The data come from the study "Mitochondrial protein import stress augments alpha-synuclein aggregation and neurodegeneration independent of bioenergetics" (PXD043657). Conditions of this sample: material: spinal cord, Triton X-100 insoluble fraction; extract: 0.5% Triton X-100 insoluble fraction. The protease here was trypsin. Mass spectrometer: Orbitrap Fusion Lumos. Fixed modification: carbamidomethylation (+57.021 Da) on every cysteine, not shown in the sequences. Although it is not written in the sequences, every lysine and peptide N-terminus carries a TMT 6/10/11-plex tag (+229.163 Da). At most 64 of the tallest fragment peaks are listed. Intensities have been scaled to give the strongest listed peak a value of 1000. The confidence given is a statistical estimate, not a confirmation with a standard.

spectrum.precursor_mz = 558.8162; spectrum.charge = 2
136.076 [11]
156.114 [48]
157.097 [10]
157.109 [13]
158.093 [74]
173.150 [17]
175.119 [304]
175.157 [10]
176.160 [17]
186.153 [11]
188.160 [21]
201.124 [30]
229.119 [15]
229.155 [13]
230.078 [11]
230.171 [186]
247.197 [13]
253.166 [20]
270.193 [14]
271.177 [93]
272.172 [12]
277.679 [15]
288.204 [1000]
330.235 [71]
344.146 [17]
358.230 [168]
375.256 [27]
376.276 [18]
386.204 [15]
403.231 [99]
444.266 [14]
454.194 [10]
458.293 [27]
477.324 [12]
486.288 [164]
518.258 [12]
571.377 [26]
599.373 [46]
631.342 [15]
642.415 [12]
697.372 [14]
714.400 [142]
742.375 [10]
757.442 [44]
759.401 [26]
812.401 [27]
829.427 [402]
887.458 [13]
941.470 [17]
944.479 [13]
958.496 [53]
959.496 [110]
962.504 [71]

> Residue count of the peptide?
The peptide has 7 residues.

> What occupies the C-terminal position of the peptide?
Arginine, i.e. R.

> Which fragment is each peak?
175.119 y1 +R, 288.204 y2 +L, 403.231 y3 +D, 518.258 y4 +D, 631.342 y5 +L, 759.401 y6 +Q, 358.230 b1 +Q, 486.288 b2 +Q, 599.373 b3 +L, 714.400 b4 +D, 829.427 b5 +D, 157.109 y1-18, 158.093 y1-17, 270.193 y2-18, 271.177 y2-17, 386.204 y3-17, 742.375 y6-17, 697.372 b4-17, 812.401 b5-17, 330.235 a1, 458.293 a2, 571.377 a3, 201.124 internal LD-28, 229.119 internal LD, 344.146 internal LDD, 230.171 cleaved tag

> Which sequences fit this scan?
QQLDDLR
P(correct): 0.98